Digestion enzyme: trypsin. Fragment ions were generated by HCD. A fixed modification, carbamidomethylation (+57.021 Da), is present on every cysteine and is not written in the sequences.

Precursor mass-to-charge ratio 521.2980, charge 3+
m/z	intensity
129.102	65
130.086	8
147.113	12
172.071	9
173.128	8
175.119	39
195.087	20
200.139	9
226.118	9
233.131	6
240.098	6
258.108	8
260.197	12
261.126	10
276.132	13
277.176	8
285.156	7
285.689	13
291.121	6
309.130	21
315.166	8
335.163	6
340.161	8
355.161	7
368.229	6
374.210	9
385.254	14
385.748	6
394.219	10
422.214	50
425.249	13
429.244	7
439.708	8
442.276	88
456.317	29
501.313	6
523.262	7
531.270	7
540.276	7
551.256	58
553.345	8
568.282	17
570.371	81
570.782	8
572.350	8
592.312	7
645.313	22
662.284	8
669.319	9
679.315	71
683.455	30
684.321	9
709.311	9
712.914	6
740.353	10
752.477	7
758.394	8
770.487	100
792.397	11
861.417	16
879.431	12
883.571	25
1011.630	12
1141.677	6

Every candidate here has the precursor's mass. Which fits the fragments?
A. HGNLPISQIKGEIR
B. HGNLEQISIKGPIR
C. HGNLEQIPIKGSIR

B, which is HGNLEQISIKGPIR. Ion matches (b and y): 5 for A, 20 for B and 14 for C.

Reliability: 99%
Assigned peaks:
m/z 172.07: int(GN)
m/z 175.12: y1
m/z 195.09: b2
m/z 240.10: int(EQ-H2O)
m/z 258.11: int(EQ)
m/z 276.13: b5++
m/z 277.18: y5-NH3++
m/z 285.16: int(GNL)
m/z 285.69: y5++
m/z 291.12: b3-H2O
m/z 309.13: b3
m/z 340.16: b6++
m/z 368.23: y3-NH3
m/z 385.25: y3
m/z 385.75: y7++
m/z 394.22: a4
m/z 422.21: b4
m/z 425.25: y4-NH3
m/z 442.28: y4
m/z 523.26: a5
m/z 551.26: b5
m/z 553.35: y5-NH3
m/z 570.37: y5
m/z 662.28: b6-NH3
m/z 679.32: b6
m/z 683.46: y6
m/z 712.91: y13++
m/z 752.48: y7-H2O
m/z 770.49: y7
m/z 792.40: b7
m/z 861.42: b8-H2O
m/z 879.43: b8
m/z 883.57: y8
m/z 1011.63: y9